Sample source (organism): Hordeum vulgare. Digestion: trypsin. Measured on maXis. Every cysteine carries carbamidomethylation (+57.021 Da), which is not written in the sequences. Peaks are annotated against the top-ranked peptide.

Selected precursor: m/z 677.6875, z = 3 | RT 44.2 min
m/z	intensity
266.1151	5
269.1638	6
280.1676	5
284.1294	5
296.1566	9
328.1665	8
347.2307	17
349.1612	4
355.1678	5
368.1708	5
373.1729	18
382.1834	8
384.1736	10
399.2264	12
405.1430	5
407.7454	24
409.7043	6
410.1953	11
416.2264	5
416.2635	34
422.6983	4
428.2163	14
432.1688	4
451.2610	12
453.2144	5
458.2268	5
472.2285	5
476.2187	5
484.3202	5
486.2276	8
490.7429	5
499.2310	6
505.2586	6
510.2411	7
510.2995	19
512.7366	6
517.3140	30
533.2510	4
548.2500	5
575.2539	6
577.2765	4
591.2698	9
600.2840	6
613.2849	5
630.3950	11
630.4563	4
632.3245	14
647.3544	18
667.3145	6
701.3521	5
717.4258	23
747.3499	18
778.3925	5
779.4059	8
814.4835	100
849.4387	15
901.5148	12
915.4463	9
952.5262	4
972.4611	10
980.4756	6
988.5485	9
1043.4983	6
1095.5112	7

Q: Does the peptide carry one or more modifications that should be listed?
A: No reportable modification.

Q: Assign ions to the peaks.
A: {"b3-H2O": 368.1708, "y8-NH3(2+)": 399.2264, "y8(2+)": 407.7454, "y4": 416.2635, "y9(2+)": 451.2610, "b8(2+)": 458.2268, "internal HFVD": 499.2310, "a4": 505.2586, "y5": 517.3140, "b4": 533.2510, "b12-H2O(2+)": 600.2840, "y6": 630.3950, "b5": 632.3245, "y7": 717.4258, "b6": 747.3499, "y8": 814.4835, "y9": 901.5148, "b8": 915.4463, "b9": 972.4611, "y10": 988.5485, "b10": 1043.4983}

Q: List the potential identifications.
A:
1. FTHFVDPAGASSPSLTGLAR, 0.99
Probably co-isolated: GLSDMAMHYLSK/2 at m/z 676.83, with y3 347.2307, b4 373.1729, b6 575.2539, y5 647.3544, y6 778.3925, y7 849.4387, y8 980.4756